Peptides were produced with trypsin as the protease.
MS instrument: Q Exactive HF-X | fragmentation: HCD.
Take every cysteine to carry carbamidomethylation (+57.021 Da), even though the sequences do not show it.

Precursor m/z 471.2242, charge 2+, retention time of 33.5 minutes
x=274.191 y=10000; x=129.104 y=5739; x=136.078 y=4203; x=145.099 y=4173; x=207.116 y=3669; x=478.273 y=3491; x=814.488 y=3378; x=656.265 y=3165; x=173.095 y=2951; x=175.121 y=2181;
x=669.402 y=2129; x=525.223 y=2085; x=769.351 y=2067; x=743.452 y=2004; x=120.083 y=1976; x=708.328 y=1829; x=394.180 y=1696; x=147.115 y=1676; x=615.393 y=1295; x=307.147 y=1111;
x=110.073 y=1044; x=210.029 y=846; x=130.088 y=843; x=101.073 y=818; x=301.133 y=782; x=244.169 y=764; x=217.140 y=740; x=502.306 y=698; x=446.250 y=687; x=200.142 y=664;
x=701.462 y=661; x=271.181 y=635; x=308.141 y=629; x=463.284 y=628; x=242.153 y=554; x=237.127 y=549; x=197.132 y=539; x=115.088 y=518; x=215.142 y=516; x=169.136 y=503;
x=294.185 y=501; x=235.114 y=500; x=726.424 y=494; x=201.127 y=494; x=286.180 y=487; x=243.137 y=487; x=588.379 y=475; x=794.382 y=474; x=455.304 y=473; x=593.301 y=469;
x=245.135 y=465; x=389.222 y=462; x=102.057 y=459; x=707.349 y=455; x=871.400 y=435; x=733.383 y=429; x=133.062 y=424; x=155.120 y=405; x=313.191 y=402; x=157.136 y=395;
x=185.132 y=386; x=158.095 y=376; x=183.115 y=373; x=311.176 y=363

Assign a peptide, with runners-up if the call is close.
* TAIMMSCK | secure, 99%

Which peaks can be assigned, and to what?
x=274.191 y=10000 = unassigned; x=129.104 y=5739 = y1-H2O; x=136.078 y=4203 = unassigned; x=145.099 y=4173 = a2; x=207.116 y=3669 = unassigned; x=478.273 y=3491 = unassigned; x=814.488 y=3378 = unassigned; x=656.265 y=3165 = y5; x=173.095 y=2951 = b2; x=175.121 y=2181 = unassigned;
x=669.402 y=2129 = unassigned; x=525.223 y=2085 = y4; x=769.351 y=2067 = y6; x=743.452 y=2004 = unassigned; x=120.083 y=1976 = unassigned; x=708.328 y=1829 = unassigned; x=394.180 y=1696 = y3; x=147.115 y=1676 = y1; x=615.393 y=1295 = unassigned; x=307.147 y=1111 = y2;
x=110.073 y=1044 = unassigned; x=210.029 y=846 = unassigned; x=130.088 y=843 = y1-NH3; x=101.073 y=818 = unassigned; x=301.133 y=782 = unassigned; x=244.169 y=764 = unassigned; x=217.140 y=740 = unassigned; x=502.306 y=698 = unassigned; x=446.250 y=687 = unassigned; x=200.142 y=664 = unassigned;
x=701.462 y=661 = unassigned; x=271.181 y=635 = unassigned; x=308.141 y=629 = unassigned; x=463.284 y=628 = unassigned; x=242.153 y=554 = unassigned; x=237.127 y=549 = unassigned; x=197.132 y=539 = unassigned; x=115.088 y=518 = unassigned; x=215.142 y=516 = unassigned; x=169.136 y=503 = unassigned;
x=294.185 y=501 = unassigned; x=235.114 y=500 = unassigned; x=726.424 y=494 = unassigned; x=201.127 y=494 = unassigned; x=286.180 y=487 = b3; x=243.137 y=487 = unassigned; x=588.379 y=475 = unassigned; x=794.382 y=474 = unassigned; x=455.304 y=473 = unassigned; x=593.301 y=469 = unassigned;
x=245.135 y=465 = unassigned; x=389.222 y=462 = unassigned; x=102.057 y=459 = unassigned; x=707.349 y=455 = unassigned; x=871.400 y=435 = unassigned; x=733.383 y=429 = unassigned; x=133.062 y=424 = unassigned; x=155.120 y=405 = unassigned; x=313.191 y=402 = unassigned; x=157.136 y=395 = unassigned;
x=185.132 y=386 = unassigned; x=158.095 y=376 = unassigned; x=183.115 y=373 = unassigned; x=311.176 y=363 = unassigned
Likely also present: KAQLIDVR, charge 2, m/z 471.80; its peaks: 175.12: y1, 200.14: b2, 274.19: y2, 389.22: y3, 502.31: y4, 615.39: y5, 669.40: b6, 743.45: y6, 814.49: y7